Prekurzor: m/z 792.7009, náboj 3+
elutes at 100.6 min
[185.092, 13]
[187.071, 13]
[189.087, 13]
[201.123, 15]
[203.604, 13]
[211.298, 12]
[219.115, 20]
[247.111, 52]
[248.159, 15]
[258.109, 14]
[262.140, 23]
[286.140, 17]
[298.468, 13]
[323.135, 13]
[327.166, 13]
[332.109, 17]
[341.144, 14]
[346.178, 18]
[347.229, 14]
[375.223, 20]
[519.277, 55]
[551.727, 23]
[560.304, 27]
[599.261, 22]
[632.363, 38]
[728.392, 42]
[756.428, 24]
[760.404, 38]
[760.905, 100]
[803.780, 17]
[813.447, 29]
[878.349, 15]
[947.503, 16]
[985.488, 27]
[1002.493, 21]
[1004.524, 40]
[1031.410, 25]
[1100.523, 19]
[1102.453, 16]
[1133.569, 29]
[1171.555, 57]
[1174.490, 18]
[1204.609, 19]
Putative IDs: {"VM(ox)VGDETEQTVADGDGPVNALDK": 0.90}
Modified residues: oxidation on M2; Bond coverage: 10 of 22; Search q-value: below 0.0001; Protein: Citramalate synthase (leuA-1, Q8KES0); Protein's organism: Chlorobaculum tepidum; Order taken from the database: V1-M2, G4-V11, G14-D15, P17-V18, N19-A20, D22-K23
Fragment assignments: y2 (262.140), y3 (375.223), y5 (560.304), y7 (756.428), y8 (813.447), y10 (985.488), y11 (1100.523), y12 (1171.555), b2 (247.111), b3 (346.178), a2 (219.115), int. VAD (286.140)

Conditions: Taxon: Chlorobaculum tepidum TLS. The protease here was trypsin. Peptide fragmentation: HCD.